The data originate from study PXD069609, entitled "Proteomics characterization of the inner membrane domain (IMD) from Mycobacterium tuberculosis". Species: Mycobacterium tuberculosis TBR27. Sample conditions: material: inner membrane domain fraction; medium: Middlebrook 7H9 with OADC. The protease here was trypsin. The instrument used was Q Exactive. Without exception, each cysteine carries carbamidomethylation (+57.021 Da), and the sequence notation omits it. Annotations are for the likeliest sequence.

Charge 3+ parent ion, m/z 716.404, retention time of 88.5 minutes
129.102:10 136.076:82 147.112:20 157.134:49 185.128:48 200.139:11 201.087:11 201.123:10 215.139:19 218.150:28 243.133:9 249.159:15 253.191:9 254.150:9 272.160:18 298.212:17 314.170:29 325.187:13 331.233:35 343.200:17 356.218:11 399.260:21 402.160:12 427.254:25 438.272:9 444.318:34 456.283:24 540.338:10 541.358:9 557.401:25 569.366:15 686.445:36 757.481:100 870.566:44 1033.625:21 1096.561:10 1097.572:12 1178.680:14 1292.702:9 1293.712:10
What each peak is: y1-H2O at 129.10 | immonium Y at 136.08 | y1 at 147.11 | a2 at 157.13 | b2 at 185.13 | y2-H2O at 200.14 | internal AE at 201.09 | y2-NH3 at 201.12 | internal IT at 215.14 | y2 at 218.15 | internal EL at 243.13 | internal ITG-H2O at 254.15 | internal ITG at 272.16 | b3 at 298.21 | internal LAE at 314.17 | y3 at 331.23 | internal ELL at 356.22 | b4 at 399.26 | internal TGQD at 402.16 | internal LAEL at 427.25 | b5-H2O at 438.27 | y4 at 444.32 | b5 at 456.28 | y5 at 557.40 | b6 at 569.37 | y6 at 686.45 | y7 at 757.48 | y8 at 870.57 | y9 at 1033.63 | b12-H2O at 1096.56 | b12-H2O+i at 1097.57 | y12 at 1292.70 | y12+i at 1293.71
Top hit: ALITGITGQDGSYLAELLLAK
Probability correct: 0.99
PTMs: none; Intensity explained: 90%; Backbone bonds with an ion: 15 of 20; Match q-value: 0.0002; Neutral mass: 2146.190 Da